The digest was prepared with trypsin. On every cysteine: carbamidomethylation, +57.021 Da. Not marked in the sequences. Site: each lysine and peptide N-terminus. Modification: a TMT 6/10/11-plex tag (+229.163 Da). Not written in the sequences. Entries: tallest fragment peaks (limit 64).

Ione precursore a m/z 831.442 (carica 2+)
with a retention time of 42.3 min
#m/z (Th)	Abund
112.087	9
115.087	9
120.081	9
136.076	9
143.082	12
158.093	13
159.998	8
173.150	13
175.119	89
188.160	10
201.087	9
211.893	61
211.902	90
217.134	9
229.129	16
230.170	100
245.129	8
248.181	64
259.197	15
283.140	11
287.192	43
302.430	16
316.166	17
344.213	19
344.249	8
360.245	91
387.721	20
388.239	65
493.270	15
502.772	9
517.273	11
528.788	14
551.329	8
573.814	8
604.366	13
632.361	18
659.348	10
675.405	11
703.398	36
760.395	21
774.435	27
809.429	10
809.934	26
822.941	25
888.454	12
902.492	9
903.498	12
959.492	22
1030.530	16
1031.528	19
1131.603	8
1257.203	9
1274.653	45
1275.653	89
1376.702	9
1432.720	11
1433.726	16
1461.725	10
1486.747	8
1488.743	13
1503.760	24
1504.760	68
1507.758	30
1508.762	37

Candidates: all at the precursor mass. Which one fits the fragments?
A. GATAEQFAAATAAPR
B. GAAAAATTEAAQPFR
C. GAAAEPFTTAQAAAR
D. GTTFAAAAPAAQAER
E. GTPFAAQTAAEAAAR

The answer is E.

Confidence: 0.99
Peak labels: 112.087: imm R-NH3; 120.081: imm F; 158.093: y1-NH3; 175.119: y1; 229.129: y2-NH3; 230.170: intact tag; 259.197: a1; 287.192: b1; 316.166: int PFA; 360.245: a2; 388.239: b2; 517.273: y5; 604.366: a4; 632.361: b4; 659.348: y7; 675.405: a5; 703.398: b5; 760.395: y8; 774.435: b6; 888.454: y9; 902.492: b7; 959.492: y10; 1030.530: y11; 1031.528: y11 M+1; 1274.653: b11